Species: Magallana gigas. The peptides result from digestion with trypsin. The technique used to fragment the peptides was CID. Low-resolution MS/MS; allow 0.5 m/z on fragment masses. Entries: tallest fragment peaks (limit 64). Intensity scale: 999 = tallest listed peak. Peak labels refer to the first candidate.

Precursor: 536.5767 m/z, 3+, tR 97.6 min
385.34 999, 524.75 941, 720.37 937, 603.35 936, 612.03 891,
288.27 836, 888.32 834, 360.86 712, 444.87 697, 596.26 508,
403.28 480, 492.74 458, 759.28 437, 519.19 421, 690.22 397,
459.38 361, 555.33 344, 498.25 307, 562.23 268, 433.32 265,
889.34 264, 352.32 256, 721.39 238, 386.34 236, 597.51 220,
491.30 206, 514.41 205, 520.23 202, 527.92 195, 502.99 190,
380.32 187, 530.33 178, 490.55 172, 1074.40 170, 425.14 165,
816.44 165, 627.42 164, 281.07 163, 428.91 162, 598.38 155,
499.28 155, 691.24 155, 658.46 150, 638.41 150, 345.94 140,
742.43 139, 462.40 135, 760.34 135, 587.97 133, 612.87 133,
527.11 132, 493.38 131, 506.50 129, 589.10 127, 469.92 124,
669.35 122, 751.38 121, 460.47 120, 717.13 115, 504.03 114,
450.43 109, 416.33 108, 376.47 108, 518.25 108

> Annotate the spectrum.
288.27 (y2) | 360.86 (y5++) | 380.32 (b6++) | 403.28 (y3) | 425.14 (y6++) | 444.87 (b7++) | 596.26 (b5) | 603.35 (b9++) | 720.37 (y5) | 721.39 (y5 isotope) | 759.28 (b6) | 760.34 (b6 isotope) | 888.32 (b7) | 889.34 (b7 isotope) | 1074.40 (b8)

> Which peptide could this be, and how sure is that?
{"HLSEEYEWMDLR": "99%"}

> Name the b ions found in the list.
b5, b6, b7, b8 and b9.

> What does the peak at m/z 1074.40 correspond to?
m/z 1074.40 represents b8, namely the first 8 residues (HLSEEYEW), charge 1+.